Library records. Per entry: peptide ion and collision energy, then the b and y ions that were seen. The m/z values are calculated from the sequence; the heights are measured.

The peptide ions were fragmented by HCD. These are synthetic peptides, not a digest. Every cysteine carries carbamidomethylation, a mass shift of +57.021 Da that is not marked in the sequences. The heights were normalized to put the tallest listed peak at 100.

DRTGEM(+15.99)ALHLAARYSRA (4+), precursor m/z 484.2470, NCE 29
348.861 25 y_9^3
353.645 20 b_6^2
386.556 5 y_10^3
389.163 10 b_7^2
397.717 10 y_7^2
454.259 40 y_8^2
459.247 10 y_12^3
480.246 20 b_13^3
522.789 100 y_9^2
559.247 20 b_5
579.331 25 y_10^2
614.849 20 y_11^2
706.282 5 b_6
777.320 15 b_7

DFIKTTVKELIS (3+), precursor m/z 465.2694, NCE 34
106.050 100 y_1
219.134 8 y_2
263.103 49 b_2
344.716 6 y_6^2
376.187 10 b_3
504.282 3 b_4
509.811 2 y_9^2
531.795 20 b_9^2
588.337 28 b_10^2
589.356 10 y_5
605.329 8 b_5
706.377 8 b_6
805.445 13 b_7
890.519 1 y_8
933.540 3 b_8
1062.583 3 b_9
1175.667 1 b_10

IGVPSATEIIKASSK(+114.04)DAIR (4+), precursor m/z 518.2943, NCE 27
171.113 12 b_2
175.119 5 y_1
270.181 7 b_3
288.203 2 y_2
359.240 3 y_3
402.222 2 y_6^2
474.267 6 y_4
481.257 3 y_8^2
482.275 2 y_12^3
525.303 3 b_6
545.304 5 y_9^2
594.991 9 b_17^3
600.999 100 y_16^3
601.846 9 y_10^2
626.351 3 b_7
634.021 3 y_17^3
653.029 2 y_18^3
658.388 12 y_11^2
716.405 3 y_5
722.910 10 y_12^2
755.393 2 b_8
773.433 7 y_13^2
803.437 3 y_6
808.952 8 y_14^2
852.468 12 y_15^2
890.469 3 y_7
900.994 4 y_16^2
961.506 3 y_8

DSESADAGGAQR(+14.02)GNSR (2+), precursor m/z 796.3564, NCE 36
175.119 5 y_1
203.066 4 b_2
262.151 2 y_2
332.109 4 b_3
376.194 1 y_3
419.141 3 b_4
430.228 2 y_8^2
433.215 9 y_4
458.739 3 y_9^2
490.178 1 b_5
494.258 100 y_10^2
551.771 3 y_11^2
587.290 2 y_12^2
605.205 2 b_6
630.806 15 y_13^2
695.327 2 y_14^2
738.843 60 y_15^2
916.471 1 y_9